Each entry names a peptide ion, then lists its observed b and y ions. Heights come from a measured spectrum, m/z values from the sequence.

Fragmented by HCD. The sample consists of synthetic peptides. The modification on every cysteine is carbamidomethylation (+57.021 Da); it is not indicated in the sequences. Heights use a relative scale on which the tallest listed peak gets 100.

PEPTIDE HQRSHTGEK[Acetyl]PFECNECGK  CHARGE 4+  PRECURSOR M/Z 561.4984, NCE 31
147.113 3 y1
170.424 2 b4(3+)
204.134 2 y2
364.165 8 y3
368.516 29 b9(3+)
400.867 2 b10(3+)
467.218 9 b8(2+)
493.208 3 y4
552.271 100 b9(2+)
570.726 3 y9(2+)
600.797 3 b10(2+)
607.250 9 y5
646.317 2 b5
674.331 10 b11(2+)
738.853 4 b12(2+)
767.281 23 y6
896.324 20 y7
933.429 2 b8

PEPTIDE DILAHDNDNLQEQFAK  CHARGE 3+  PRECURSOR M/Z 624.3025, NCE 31
147.113 33 y1
183.113 8 y3(2+)
218.150 39 y2
229.118 62 b2
342.202 12 b3
365.218 44 y3
375.693 2 y6(2+)
413.239 3 b4
432.235 4 y7(2+)
447.701 4 b8(2+)
493.277 28 y4
504.723 7 b9(2+)
550.298 12 b5
561.265 12 b10(2+)
622.320 100 y5
665.325 11 b6
729.834 32 y12(2+)
750.378 100 y6
765.353 13 y13(2+)
779.368 14 b7
821.895 32 y14(2+)
827.379 2 b14(2+)
863.462 23 y7
894.395 50 b8
977.505 6 y8
1008.438 94 b9
1092.532 2 y9
1121.522 17 b10
1206.575 6 y10
1249.581 2 b11
1321.602 8 y11

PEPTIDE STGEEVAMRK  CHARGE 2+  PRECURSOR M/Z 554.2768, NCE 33
147.113 33 y1
189.087 26 b2
246.108 4 b3
303.214 7 y2
367.205 5 y6(2+)
375.151 9 b4
431.726 3 y7(2+)
434.254 14 y3
460.237 39 y8(2+)
504.194 6 b5
505.292 59 y4
510.761 23 y9(2+)
604.360 48 y5
733.403 60 y6
862.445 20 y7
919.467 100 y8

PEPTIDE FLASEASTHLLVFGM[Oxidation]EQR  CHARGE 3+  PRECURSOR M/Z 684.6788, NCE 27
175.119 5 y1
261.160 36 b2
303.178 2 y2
332.197 6 b3
392.176 3 y6(2+)
472.727 2 b9(2+)
529.269 2 b10(2+)
548.271 2 b5
623.324 5 y10(2+)
635.346 2 b12(2+)
636.277 12 y5
673.848 2 y11(2+)
717.364 4 y12(2+)
752.882 9 y13(2+)
783.345 20 y6
817.404 8 y14(2+)
860.920 30 y15(2+)
882.414 14 y7
896.438 100 y16(2+)
944.447 4 b9
952.980 9 y17(2+)
995.498 10 y8
1057.531 3 b10
1108.582 4 y9
1170.615 4 b11
1245.641 1 y10

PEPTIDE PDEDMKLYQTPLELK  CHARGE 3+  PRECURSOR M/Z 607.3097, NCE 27
147.113 9 y1
260.197 13 y2
300.192 15 y5(2+)
342.130 2 b3
350.716 3 y6(2+)
389.239 2 y3
414.745 3 y7(2+)
496.277 6 y8(2+)
496.723 3 b8(2+)
502.324 3 y4
560.753 2 b9(2+)
588.197 4 b5
599.376 60 y5
611.276 4 b10(2+)
700.424 50 y6
716.292 58 b6
739.900 4 y12(2+)
804.421 7 y13(2+)
828.483 33 y7
829.376 100 b7
991.546 23 y8
1120.498 6 b9
1221.546 3 b10

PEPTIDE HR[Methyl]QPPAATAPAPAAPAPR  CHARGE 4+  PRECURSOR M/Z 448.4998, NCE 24
220.634 17 y4(2+)
256.153 2 y5(2+)
272.172 3 y2
340.198 33 y7(2+)
343.209 3 y3
347.858 4 b10(3+)
386.714 2 b7(2+)
403.888 8 b12(3+)
437.238 7 b8(2+)
440.262 62 y4
451.246 2 b14(3+)
472.757 53 b9(2+)
511.299 18 y5
521.283 14 b10(2+)
556.802 100 b11(2+)
582.336 15 y6
605.328 3 b12(2+)
640.847 22 b13(2+)
676.365 4 b14(2+)
679.389 17 y7
772.421 1 b7
873.469 2 b8
944.506 12 b9

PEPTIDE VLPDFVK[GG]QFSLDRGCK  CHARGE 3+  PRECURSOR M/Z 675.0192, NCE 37
147.113 36 y1
213.160 30 b2
364.165 7 y3
418.208 11 y7(2+)
520.266 38 y4
521.290 8 b8(2+)
635.293 19 y5
676.841 27 y10(2+)
726.375 18 y11(2+)
748.377 31 y6
799.909 25 y12(2+)
835.409 79 y7
857.422 26 y13(2+)
905.949 37 y14(2+)
982.477 100 y8
1110.536 65 y9
1352.674 39 y10
1451.742 11 y11